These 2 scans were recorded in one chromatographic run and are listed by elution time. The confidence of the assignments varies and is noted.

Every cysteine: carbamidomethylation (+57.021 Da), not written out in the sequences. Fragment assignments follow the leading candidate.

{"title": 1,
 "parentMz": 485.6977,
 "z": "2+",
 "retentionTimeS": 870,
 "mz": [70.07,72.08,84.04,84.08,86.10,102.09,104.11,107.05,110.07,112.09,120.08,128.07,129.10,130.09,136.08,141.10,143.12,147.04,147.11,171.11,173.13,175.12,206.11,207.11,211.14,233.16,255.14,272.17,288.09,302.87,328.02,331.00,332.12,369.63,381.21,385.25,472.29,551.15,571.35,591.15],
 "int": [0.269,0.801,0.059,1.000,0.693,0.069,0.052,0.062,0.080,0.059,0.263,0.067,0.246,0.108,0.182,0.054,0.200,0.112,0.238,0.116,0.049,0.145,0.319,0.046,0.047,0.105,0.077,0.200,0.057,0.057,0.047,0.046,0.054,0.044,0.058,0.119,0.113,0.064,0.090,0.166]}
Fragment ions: no ion series assigned
Shortlist: unknown

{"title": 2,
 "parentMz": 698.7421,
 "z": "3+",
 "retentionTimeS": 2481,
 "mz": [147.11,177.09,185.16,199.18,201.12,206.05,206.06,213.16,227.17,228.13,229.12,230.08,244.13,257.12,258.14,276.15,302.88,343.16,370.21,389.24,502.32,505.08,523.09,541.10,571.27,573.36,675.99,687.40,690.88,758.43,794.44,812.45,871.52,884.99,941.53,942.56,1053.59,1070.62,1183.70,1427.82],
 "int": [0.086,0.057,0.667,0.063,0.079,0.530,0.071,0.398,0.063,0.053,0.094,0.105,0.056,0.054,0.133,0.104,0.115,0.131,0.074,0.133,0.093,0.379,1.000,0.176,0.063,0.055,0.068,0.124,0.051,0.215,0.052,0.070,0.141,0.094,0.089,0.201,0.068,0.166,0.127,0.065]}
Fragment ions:
  147.11 y1 +K
  276.15 y2 +E
  389.24 y3 +L
  502.32 y4 +L
  573.36 y5 +A
  687.40 y6 +N
  758.43 y7 +A
  871.52 y8 +L
  942.56 y9 +A
  1070.62 y10 +Q
  1183.70 y11 +L
  884.99 y16(2+)
  941.53 y17(2+) +L
  213.16 b2 +VL
  258.14 y2-H2O
  1053.59 y10-NH3
  185.16 a2
  199.18 internal-LL-CO
  201.12 internal-LD-CO
  227.17 internal-LL
  228.13 internal-NL
  229.12 internal-LD
  230.08 internal-DN
  244.13 internal-DK
  257.12 internal-ANA
  343.16 internal-LDN
  370.21 internal-ALAN
Shortlist: {"VLLDNLDKLQALANALLEK": "99%"}
Modified residues: none; Species: Mus musculus; Stretches of unproven order: V1-L2, D4-K8

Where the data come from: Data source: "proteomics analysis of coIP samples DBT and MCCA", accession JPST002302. Source organism: Mus musculus. Recorded for this sample: treatment: anti-DBT antibody pull-down. The sample was digested using trypsin. Tandem mass spectra were obtained on Q Exactive by means of HCD fragmentation.